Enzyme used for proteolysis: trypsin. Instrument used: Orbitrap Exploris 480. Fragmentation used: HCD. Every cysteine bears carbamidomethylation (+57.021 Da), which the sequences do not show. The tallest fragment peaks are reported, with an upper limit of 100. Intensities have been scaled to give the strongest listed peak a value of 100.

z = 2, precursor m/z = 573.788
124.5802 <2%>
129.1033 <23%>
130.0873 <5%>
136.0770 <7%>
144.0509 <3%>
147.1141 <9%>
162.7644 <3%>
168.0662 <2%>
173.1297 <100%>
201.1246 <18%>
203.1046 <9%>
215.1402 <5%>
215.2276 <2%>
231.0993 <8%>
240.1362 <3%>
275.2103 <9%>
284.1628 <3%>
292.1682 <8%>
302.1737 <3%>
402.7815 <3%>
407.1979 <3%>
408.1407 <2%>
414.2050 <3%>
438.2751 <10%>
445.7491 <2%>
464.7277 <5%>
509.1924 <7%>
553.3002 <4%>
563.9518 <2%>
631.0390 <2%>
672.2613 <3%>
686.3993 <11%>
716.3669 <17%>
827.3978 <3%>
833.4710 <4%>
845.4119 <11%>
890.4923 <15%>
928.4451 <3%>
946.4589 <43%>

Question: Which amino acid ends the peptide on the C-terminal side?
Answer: Lysine, written K.

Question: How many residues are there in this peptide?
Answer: Residues: 9.

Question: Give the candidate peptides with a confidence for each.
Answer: SLTEYDYKK
Est. probability: 99%
Other candidates: none in contention

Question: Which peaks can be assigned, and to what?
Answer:
* 129.1033 = y1-H2O
* 130.0873 = y1-NH3
* 136.0770 = immonium Y
* 147.1141 = y1
* 173.1297 = a2
* 201.1246 = b2
* 203.1046 = int. TE-CO
* 215.1402 = int. LT
* 231.0993 = int. TE
* 275.2103 = y2
* 284.1628 = b3-H2O
* 292.1682 = int. YK
* 302.1737 = b3
* 407.1979 = int. DYK
* 408.1407 = int. EYD
* 414.2050 = y6-H2O(2+)
* 438.2751 = y3
* 464.7277 = y7-H2O(2+)
* 509.1924 = int. TEYD
* 553.3002 = y4
* 716.3669 = y5
* 827.3978 = y6-H2O
* 845.4119 = y6
* 928.4451 = y7-H2O
* 946.4589 = y7

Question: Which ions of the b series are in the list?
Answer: b2 and b3.

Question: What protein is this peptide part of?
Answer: Nuclear pore complex protein Nup133 (LOC113492995, A0A7E5VE26), residues 1017 to 1025.

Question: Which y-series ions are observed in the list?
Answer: y1, y2, y3, y4, y5, y6 and y7.

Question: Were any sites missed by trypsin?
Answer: It contains 1, located after K8.